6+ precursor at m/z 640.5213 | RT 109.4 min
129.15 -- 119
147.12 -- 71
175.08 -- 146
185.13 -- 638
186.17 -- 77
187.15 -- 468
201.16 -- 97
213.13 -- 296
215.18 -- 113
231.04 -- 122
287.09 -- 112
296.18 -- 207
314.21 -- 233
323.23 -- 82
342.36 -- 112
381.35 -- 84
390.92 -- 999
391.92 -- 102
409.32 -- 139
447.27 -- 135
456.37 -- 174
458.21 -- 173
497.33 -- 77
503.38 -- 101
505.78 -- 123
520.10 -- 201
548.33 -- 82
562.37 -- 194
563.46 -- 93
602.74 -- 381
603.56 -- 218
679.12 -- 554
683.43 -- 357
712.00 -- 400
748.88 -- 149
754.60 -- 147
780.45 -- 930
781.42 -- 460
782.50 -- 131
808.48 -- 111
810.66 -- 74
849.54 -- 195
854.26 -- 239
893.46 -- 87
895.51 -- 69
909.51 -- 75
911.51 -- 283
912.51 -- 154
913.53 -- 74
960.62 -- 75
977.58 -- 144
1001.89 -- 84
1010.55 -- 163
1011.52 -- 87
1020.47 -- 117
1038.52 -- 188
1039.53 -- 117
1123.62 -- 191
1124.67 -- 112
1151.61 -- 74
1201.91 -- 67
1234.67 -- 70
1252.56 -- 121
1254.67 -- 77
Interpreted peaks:
y1 175.08
y4 458.21
y6 683.43
y6++ 342.36
y7 780.45
y7++ 390.92
y8 911.51
y8++ 456.37
y9 1010.55
y9++ 505.78
y10 1123.62
y10++ 562.37
y18+++ 679.12
y19+++ 712.00
y20+++ 754.60
y22++ 1252.56
b2 213.13
b3 314.21
b11 1234.67
b27+++ 1020.47
y8-H2O 893.46
b3-H2O 296.18
b4-H2O 409.32
a2 185.13
y7 isotope 781.42
y8 isotope 912.51
y9 isotope 1011.52
y10 isotope 1124.67
Hits: {"LVTLPEAIHFLTEIQVLDVRENPSLVMPPKPADR": "99%"}
Mods: none; Chemical formula: C174H285N45O50S; Error: -0.6 ppm; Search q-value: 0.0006; Source protein: Protein flightless-1 homolog (Flii, Q9JJ28)

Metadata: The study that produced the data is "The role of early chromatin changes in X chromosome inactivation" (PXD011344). The material is from Mus musculus. Conditions of this sample: strain: TX1072 female embryonic stem cell line or derived clone; material: embryonic stem cell nuclear extract; extract: anti-FLAG immunoprecipitation, on-bead digest. Proteins were digested with trypsin. Run on Orbitrap Fusion, fragmented with HCD. MS2 resolution: low (0.5 m/z tolerance).